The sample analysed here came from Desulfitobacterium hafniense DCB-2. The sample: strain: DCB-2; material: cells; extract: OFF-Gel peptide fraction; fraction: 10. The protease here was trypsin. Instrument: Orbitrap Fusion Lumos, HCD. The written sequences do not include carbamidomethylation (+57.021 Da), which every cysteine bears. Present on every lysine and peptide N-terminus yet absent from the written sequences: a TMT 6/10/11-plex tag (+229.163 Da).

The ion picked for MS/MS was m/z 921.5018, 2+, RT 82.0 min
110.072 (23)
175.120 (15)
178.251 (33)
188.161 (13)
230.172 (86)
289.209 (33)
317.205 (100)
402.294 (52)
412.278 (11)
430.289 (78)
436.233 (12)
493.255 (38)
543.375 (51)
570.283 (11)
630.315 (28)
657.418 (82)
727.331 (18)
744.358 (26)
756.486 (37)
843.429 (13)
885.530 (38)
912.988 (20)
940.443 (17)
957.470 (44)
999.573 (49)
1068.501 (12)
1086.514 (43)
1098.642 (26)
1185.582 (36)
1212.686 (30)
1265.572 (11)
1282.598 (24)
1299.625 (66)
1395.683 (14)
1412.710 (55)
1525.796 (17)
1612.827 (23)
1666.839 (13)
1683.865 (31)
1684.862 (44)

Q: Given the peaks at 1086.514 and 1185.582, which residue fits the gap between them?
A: It works out to 99.068, which fits valine (V) (residue mass 99.068).

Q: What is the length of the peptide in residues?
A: Peptide length = 15 residues.

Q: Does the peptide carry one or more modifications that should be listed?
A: No.

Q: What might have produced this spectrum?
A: SILNVENVNHGFGGR
P(correct): 99%

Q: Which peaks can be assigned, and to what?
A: 110.072 = H immonium, 175.120 = y1, 230.172 = whole tag, 289.209 = a1, 317.205 = b1, 402.294 = a2, 412.278 = b2-H2O, 430.289 = b2, 436.233 = y4, 493.255 = y5, 543.375 = b3, 630.315 = y6, 657.418 = b4, 727.331 = y7-NH3, 744.358 = y7, 756.486 = b5, 843.429 = y8, 885.530 = b6, 912.988 = p-NH3++, 940.443 = y9-NH3, 957.470 = y9, 999.573 = b7, 1068.501 = y10-H2O, 1086.514 = y10, 1098.642 = b8, 1185.582 = y11, 1212.686 = b9, 1282.598 = y12-NH3, 1299.625 = y12, 1395.683 = y13-NH3, 1412.710 = y13, 1525.796 = y14

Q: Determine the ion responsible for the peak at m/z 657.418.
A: m/z: 657.418 | Ion: b4 | Description: the first 4 residues (SILN), charge 1+